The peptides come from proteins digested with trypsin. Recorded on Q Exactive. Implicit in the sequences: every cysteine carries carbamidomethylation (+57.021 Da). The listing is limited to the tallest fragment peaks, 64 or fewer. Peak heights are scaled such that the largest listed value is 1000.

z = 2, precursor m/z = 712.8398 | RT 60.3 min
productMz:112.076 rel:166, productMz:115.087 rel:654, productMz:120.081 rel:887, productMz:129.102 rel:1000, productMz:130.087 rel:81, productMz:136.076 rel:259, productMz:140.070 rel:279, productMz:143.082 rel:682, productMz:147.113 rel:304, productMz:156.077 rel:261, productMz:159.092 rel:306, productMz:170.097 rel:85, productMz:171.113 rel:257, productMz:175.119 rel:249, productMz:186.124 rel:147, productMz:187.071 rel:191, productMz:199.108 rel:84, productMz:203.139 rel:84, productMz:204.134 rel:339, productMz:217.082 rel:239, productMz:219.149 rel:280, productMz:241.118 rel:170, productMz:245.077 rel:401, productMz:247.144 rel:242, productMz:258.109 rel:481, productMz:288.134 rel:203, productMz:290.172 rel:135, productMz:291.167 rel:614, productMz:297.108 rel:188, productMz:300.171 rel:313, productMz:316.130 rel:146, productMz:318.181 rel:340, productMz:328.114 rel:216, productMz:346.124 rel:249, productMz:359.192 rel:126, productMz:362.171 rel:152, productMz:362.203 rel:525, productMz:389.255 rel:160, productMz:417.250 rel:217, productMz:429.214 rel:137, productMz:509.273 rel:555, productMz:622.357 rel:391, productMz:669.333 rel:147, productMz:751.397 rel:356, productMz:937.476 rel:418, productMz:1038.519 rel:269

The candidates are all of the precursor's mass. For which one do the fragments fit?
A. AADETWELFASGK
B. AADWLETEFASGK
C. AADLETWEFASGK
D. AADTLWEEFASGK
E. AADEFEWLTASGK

AADETWELFASGK, option A.

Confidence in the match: very strong
Identified fragments: 147.113 is y1, 204.134 is y2, 291.167 is y3, 362.203 is y4, 509.273 is y5, 622.357 is y6, 751.397 is y7, 937.476 is y8, 1038.519 is y9, 143.082 is b2, 258.109 is b3, 129.102 is y1-H2O, 130.087 is y1-NH3, 186.124 is y2-H2O, 115.087 is a2, 187.071 is internal-AD, 217.082 is internal-DE-CO, 245.077 is internal-DE, 288.134 is internal-TW, 316.130 is internal-WE, 328.114 is internal-DET-H2O, 346.124 is internal-DET, 429.214 is internal-WEL, 120.081 is imm F, 159.092 is imm W